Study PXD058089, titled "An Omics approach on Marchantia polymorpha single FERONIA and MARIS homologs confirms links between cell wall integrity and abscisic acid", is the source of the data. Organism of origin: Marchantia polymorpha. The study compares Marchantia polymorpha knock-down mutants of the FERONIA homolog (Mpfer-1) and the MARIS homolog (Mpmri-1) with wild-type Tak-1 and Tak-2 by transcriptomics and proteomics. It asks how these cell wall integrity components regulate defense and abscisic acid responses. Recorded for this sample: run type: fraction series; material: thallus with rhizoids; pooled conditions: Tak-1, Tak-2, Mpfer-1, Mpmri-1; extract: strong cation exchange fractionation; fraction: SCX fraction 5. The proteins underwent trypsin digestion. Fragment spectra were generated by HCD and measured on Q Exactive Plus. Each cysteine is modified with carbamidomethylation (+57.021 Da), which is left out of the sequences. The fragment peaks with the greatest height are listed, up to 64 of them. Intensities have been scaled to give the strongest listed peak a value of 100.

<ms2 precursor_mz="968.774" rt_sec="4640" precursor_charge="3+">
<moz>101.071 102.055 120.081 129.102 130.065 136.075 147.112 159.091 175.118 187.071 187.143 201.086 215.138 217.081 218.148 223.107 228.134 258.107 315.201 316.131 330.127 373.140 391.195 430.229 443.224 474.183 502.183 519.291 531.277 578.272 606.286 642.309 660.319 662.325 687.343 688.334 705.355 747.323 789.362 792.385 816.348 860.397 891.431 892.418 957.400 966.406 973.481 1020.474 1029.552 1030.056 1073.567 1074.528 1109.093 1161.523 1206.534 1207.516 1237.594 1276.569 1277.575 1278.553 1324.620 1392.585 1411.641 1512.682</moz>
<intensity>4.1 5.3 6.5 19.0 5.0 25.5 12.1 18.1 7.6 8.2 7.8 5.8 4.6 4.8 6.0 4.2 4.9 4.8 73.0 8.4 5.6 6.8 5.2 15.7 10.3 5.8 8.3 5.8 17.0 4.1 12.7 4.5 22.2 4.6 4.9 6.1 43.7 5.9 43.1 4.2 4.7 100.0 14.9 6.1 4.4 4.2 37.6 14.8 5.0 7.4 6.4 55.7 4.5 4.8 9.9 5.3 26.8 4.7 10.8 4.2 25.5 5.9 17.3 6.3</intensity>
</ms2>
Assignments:
ion	m/z
y_1	147.11
y_2	218.15
y_3	315.20
y_4	430.23
y_5	531.28
y_6	660.32
y_7	789.36
y_8	860.40
y_9	973.48
y_10	1074.53
y_11	1237.59
y_12	1324.62
y_13	1411.64
y_14	1512.68
b_2	187.07
b_4	443.22
b_5	606.29
b_6	705.36
b_7	891.43
b_8	1020.47
b_10	1206.53
b_11	1277.58
b_12	1392.59
b_13^2+	747.32
b_17^2+	966.41
y_1-H2O	129.10
y_6-H2O	642.31
b_6-H2O	687.34
b_6-NH3	688.33
b_17-H2O^2+	957.40
internal TI-CO	187.14
internal EA	201.09
internal TI	215.14
internal DT	217.08
internal GEA	258.11
internal AEE	330.13
internal QYV	391.20
internal KQYV	519.29
imm. Q	101.07
imm. E	102.06
imm. Y	136.08
imm. W	159.09
Candidate peptides:
1) ADKQYVWEGEADTSSYTIAEETDPAK (0.99)
Modified residues: none
Formula: C126H186N30O49
Calculated mass: 2903.2985 Da
Share of listed intensity explained: 86%
Bonds covered: 22 of 25